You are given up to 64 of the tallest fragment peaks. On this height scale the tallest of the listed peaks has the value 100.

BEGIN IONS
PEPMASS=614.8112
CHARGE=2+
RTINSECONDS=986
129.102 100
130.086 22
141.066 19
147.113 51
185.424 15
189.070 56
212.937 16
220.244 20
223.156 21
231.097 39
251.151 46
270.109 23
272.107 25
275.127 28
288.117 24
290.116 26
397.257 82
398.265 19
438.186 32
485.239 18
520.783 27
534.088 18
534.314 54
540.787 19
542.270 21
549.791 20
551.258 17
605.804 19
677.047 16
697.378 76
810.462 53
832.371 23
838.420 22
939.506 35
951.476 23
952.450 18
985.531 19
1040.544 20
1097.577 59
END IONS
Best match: MGTEIYHHLK, secure
Formula: C55H85N15O15S; Calculated mass: 1227.6070 Da; Matched intensity: 72%; Backbone bonds with an ion: 8 of 9; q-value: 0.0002; Neutral mass: 1227.608 Da; Order taken from the database: H8-L9
Peak labels: 147.113 = y1+, 397.257 = y3+, 534.314 = y4+, 697.378 = y5+, 810.462 = y6+, 939.506 = y7+, 1040.544 = y8+, 520.783 = y8++, 1097.577 = y9+, 189.070 = b2+, 290.116 = b3+, 832.371 = b7+, 129.102 = y1-H2O+, 130.086 = y1-NH3+, 272.107 = b3-H2O+, 605.804 = p-H2O++, 223.156 = int(HL-CO), 231.097 = int(TE), 251.151 = int(HL), 275.127 = int(HH), 438.186 = int(YHH)

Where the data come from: Protease: trypsin. The instrument in this experiment was Q Exactive HF.